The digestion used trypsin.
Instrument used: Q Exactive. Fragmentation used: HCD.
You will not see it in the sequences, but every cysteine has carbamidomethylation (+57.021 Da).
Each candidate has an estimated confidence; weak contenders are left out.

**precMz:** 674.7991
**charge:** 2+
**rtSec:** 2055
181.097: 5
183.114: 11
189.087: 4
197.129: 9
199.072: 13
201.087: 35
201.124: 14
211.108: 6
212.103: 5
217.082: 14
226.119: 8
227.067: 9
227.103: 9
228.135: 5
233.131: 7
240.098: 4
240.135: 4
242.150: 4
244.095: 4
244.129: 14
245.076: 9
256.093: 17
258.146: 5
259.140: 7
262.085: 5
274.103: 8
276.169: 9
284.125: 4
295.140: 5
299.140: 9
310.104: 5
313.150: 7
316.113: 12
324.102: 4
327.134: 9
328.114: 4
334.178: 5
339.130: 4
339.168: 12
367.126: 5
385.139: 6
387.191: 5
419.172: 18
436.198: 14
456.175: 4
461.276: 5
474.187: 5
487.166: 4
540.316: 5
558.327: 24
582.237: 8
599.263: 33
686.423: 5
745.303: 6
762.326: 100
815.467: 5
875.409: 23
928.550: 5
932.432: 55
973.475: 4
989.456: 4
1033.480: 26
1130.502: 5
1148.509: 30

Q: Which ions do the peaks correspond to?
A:
- 276.169: y2 +TR
- 436.198: y3 +C
- 599.263: y4 +Y
- 762.326: y5 +Y
- 875.409: y6 +I
- 932.432: y7 +G
- 1033.480: y8 +T
- 1148.509: y9 +D
- 201.087: b2 +AE
- 316.113: b3 +D
- 474.187: b5 +TG
- 259.140: y2-NH3
- 419.172: y3-NH3
- 582.237: y4-NH3
- 745.303: y5-NH3
- 1130.502: y9-H2O
- 456.175: b5-H2O
- 189.087: internal DT-CO
- 199.072: internal DT-H2O
- 217.082: internal DT
- 227.067: internal ED-H2O
- 245.076: internal ED
- 256.093: internal DTG-H2O
- 262.085: internal CT
- 274.103: internal DTG
- 299.140: internal YY-CO
- 324.102: internal YC
- 327.134: internal YY
- 334.178: internal GIY
- 387.191: internal DTGI
- 487.166: internal YYC

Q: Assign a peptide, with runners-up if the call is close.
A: AEDTGIYYCTR [99%]
Another precursor seems to contribute: EVQLQQSGPELEKPGASVK (3+), giving y5 461.276, y6 558.327, y7 686.423, y8 815.467, y9 928.550